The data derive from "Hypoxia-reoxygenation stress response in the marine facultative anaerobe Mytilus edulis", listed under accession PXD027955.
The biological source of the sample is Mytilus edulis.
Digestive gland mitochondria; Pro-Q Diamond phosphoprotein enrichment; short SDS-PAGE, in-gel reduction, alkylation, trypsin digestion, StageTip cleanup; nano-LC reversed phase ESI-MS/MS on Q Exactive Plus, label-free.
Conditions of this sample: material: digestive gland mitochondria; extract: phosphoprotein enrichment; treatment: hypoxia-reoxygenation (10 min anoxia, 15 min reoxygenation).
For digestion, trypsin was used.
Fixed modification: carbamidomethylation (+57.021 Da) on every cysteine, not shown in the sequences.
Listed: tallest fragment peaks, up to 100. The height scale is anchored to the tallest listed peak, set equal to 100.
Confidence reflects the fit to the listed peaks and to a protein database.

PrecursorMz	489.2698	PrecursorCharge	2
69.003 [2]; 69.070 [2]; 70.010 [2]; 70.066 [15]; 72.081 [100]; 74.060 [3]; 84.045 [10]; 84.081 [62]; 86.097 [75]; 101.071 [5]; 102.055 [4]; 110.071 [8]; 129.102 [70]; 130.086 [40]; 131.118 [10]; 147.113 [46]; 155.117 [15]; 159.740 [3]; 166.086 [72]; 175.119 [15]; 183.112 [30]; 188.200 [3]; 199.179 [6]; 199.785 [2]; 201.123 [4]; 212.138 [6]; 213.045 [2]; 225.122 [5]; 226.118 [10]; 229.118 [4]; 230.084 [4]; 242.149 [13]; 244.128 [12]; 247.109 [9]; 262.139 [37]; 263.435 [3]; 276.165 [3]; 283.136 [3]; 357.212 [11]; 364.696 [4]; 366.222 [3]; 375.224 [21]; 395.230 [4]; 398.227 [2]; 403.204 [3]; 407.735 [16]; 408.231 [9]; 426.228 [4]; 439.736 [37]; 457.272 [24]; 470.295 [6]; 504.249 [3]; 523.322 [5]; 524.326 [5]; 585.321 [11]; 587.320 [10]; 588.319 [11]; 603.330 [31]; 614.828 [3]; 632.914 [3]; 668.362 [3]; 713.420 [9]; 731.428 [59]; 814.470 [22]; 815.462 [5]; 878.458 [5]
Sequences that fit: {"VM[Oxidation]KDILDK": "high"}
Modifications: oxidation on M2 | Molecular formula: C42H76N10O14S | Theoretical neutral mass: 976.5263 Da | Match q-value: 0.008 | Observed mass: 976.525 Da | Stretches of unproven order: D4-I5
Assigned peaks:
- 72.08: immonium V
- 84.08: immonium K-NH3
- 86.10: immonium L/I
- 129.10: y1-H2O
- 130.09: y1-NH3
- 147.11: y1
- 183.11: b2-CH4SO
- 201.12: internal DI-CO
- 229.12: internal DI
- 244.13: y2-H2O
- 247.11: b2
- 262.14: y2
- 357.21: y3-H2O
- 366.22: y6++
- 375.22: y3
- 407.74: y7-CH4SO++
- 439.74: y7++
- 457.27: precursor-CH4SO++
- 470.30: y4-H2O
- 504.25: internal M[Oxidation]KDI
- 585.32: y5-H2O
- 603.33: y5
- 713.42: y6-H2O
- 731.43: y6
- 814.47: y7-CH4SO
- 878.46: y7